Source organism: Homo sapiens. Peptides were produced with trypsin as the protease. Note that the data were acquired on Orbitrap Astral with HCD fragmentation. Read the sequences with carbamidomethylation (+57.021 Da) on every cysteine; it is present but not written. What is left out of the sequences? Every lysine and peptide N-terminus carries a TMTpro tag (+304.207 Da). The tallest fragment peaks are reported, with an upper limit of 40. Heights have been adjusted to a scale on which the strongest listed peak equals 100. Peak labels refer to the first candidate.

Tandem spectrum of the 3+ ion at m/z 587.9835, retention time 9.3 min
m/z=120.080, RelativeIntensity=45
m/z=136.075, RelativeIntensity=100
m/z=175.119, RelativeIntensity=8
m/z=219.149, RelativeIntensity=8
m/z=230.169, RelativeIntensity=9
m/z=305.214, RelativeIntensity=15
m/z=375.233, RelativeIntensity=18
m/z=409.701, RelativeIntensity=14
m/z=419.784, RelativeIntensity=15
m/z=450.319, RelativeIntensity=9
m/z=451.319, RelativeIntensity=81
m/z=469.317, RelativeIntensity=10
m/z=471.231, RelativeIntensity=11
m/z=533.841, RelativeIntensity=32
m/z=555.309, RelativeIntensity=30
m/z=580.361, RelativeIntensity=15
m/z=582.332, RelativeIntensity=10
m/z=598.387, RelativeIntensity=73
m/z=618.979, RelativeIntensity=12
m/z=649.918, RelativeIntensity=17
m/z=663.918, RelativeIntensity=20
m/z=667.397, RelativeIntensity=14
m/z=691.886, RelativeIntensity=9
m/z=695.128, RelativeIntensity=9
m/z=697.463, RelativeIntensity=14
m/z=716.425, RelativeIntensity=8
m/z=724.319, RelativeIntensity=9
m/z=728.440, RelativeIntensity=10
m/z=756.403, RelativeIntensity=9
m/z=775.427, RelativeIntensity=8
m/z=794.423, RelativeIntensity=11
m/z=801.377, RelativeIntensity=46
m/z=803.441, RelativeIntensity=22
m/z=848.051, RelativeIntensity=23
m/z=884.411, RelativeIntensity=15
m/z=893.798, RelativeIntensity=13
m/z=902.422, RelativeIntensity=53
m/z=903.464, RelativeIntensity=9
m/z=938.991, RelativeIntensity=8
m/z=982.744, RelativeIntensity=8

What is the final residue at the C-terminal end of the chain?
Lysine (K)

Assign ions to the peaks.
y1 (451.319) | y2 (598.387) | b2 (555.309) | b4 (801.377) | b5 (902.422) | b5-H2O (884.411) | F immonium (120.080) | Y immonium (136.075) | tag ion (305.214)

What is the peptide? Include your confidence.
YSMDTYVFK (almost certain, 99%)

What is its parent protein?
Ubiquitin-conjugating enzyme E2 variant 3 (UEVLD, Q8IX04), residues 37 to 45.

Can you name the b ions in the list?
b2, b4 and b5.